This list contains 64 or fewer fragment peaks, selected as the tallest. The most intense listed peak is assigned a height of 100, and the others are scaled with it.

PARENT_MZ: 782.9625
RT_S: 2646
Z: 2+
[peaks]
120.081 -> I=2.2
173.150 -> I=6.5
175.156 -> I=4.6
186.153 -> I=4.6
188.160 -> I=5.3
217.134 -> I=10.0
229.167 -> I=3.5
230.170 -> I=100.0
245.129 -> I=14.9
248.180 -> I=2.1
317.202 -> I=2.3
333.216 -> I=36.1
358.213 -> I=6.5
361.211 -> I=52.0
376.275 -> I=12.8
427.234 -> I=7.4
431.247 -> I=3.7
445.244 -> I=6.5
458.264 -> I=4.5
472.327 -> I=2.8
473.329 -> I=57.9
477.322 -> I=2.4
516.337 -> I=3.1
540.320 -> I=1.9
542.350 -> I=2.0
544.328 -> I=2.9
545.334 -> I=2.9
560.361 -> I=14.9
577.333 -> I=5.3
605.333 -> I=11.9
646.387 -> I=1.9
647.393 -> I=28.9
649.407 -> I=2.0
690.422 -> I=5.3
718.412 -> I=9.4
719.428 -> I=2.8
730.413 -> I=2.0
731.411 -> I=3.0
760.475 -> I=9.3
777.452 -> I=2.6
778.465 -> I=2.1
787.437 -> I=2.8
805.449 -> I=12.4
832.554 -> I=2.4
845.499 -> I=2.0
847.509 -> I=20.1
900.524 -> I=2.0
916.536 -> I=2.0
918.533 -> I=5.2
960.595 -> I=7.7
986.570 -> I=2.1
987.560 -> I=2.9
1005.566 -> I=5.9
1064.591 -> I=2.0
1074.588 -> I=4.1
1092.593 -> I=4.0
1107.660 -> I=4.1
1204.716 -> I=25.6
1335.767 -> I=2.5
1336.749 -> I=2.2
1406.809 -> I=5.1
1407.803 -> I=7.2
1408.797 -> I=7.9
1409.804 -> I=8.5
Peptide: (tmt)-MPFLSISSPK(tmt) 99%
Theoretical neutral mass: 1563.9100 Da
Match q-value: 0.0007
Source protein: Neuroblast differentiation-associated protein AHNAK (AHNAK, Q09666)
Protein positions: 3405-3414
Order not fixed by the main ion series: none
Fragment annotation:
m/z 120.081: imm F
m/z 217.134: int(PF-CO)
m/z 230.170: intact tag
m/z 245.129: int(PF)
m/z 333.216: a_1
m/z 358.213: int(PFL)
m/z 361.211: b_1
m/z 376.275: y_1
m/z 445.244: int(PFLS)
m/z 458.264: b_2
m/z 473.329: y_2
m/z 542.350: y_3-H2O
m/z 545.334: y_8-H2O^2
m/z 560.361: y_3
m/z 577.333: a_3
m/z 605.333: b_3
m/z 647.393: y_4
m/z 690.422: a_4
m/z 718.412: b_4
m/z 760.475: y_5
m/z 777.452: a_5
m/z 787.437: b_5-H2O
m/z 805.449: b_5
m/z 847.509: y_6
m/z 900.524: b_6-H2O
m/z 918.533: b_6
m/z 960.595: y_7
m/z 987.560: b_7-H2O
m/z 1005.566: b_7
m/z 1074.588: b_8-H2O
m/z 1092.593: b_8
m/z 1107.660: y_8
m/z 1204.716: y_9

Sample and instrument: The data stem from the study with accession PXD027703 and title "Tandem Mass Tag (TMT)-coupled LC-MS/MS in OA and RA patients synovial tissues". The sample is from Homo sapiens. The sample: run type: fraction series; material: synovial tissue; mixed groups: rheumatoid arthritis pools and osteoarthritis pools; extract: high pH reversed-phase peptide fraction. The protease used was trypsin. Precursors were fragmented using HCD; instrument: Q Exactive.